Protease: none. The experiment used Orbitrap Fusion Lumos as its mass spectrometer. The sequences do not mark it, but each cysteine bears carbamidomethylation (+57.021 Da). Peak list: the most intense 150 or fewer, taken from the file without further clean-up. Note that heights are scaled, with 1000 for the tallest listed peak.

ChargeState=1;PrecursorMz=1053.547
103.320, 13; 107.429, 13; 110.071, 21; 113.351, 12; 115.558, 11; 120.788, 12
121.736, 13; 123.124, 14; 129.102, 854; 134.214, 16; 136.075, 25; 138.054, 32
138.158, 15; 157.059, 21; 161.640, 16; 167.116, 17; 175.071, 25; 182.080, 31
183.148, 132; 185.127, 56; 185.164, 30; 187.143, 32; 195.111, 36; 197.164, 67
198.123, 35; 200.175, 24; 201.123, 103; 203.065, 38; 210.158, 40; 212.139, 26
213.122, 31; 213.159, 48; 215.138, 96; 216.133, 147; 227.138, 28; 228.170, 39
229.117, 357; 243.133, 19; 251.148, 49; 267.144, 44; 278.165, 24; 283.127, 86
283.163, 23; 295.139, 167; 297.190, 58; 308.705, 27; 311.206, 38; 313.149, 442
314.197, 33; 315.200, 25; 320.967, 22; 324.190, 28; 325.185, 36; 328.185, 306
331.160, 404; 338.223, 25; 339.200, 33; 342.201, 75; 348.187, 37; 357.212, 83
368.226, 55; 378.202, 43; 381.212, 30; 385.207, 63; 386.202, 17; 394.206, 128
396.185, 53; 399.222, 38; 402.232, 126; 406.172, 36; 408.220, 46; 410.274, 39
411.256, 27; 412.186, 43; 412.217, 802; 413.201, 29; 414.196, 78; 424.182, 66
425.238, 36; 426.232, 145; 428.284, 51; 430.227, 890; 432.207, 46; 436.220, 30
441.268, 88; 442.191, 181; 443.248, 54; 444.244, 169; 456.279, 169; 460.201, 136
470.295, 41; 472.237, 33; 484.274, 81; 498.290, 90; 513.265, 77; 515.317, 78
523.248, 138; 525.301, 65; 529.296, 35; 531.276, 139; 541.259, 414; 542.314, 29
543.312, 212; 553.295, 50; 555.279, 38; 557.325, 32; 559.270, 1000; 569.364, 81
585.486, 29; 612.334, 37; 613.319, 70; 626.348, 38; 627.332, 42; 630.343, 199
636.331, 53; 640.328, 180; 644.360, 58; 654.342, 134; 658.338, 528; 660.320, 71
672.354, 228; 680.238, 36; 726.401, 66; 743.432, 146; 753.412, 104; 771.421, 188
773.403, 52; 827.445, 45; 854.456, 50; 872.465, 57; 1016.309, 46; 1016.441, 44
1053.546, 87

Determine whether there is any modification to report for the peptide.
No modification to report.

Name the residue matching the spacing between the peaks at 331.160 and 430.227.
Gap: 99.067 | Match: valine (V) | Residue mass: 99.068

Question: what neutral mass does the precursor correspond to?
1052.540 Da, the result of (m/z minus 1.00728) times 1.

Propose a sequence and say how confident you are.
* DSKVEVLTY, 99%

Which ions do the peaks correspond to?
y1 = 182.080, y2 = 283.127, b2 = 203.065, b3 = 331.160, b4 = 430.227, b5 = 559.270, b6 = 658.338, b7 = 771.421, b8 = 872.465, y3-H2O = 378.202, b4-H2O = 412.217, b4-NH3 = 413.201, b5-H2O = 541.259, b6-H2O = 640.328, b7-H2O = 753.412, b8-H2O = 854.456, a2 = 175.071, a4 = 402.232, a5 = 531.276, a6 = 630.343, p = 1053.546, int SKV-H2O = 297.190, int SKV = 315.200, int EVL-H2O = 324.190, int VEV = 328.185, int KVE-H2O = 339.200, int EVL = 342.201, int KVE = 357.212, int VEVL = 441.268, int EVLT = 443.248, int SKVE = 444.244, int KVEV = 456.279, Y immonium = 136.075

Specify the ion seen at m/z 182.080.
The ion at m/z 182.080 is y1, corresponding to the last residue (Y), charge 1+.

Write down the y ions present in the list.
y1 and y2.

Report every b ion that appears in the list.
b2, b3, b4, b5, b6, b7 and b8.